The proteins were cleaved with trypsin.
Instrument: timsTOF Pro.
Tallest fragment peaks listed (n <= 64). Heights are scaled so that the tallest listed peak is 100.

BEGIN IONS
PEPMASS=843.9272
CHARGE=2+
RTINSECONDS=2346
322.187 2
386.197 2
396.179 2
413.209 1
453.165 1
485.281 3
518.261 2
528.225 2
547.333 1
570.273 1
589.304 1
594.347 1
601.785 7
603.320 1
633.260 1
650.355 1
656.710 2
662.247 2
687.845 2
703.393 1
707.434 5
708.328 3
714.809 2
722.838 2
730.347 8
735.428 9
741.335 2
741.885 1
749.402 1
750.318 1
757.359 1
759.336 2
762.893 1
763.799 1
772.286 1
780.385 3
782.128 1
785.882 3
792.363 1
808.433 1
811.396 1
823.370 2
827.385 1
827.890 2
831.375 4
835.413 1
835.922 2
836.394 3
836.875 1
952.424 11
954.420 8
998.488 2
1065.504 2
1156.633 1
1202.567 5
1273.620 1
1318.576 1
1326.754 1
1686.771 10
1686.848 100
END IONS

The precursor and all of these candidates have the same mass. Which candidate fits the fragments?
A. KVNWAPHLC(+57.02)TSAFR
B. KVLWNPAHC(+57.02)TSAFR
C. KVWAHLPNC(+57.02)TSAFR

C fits best. The b and y ion matches total 3 for A, 3 for B and 10 for C.

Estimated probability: 0.99
Ions assigned: y2 +FR = 322.19 | y6 = 741.34 | y8 +PN = 952.42 | y9 +L = 1065.50 | y10 +H = 1202.57 | y10++ = 601.79 | y11 +A = 1273.62 | y12++ +W = 730.35 | b4 = 485.28 | b6 +HL = 735.43 | a6 = 707.43 | precursor-NH3++ = 835.41 | precursor = 1686.85 | precursor-NH3++ isotope = 835.92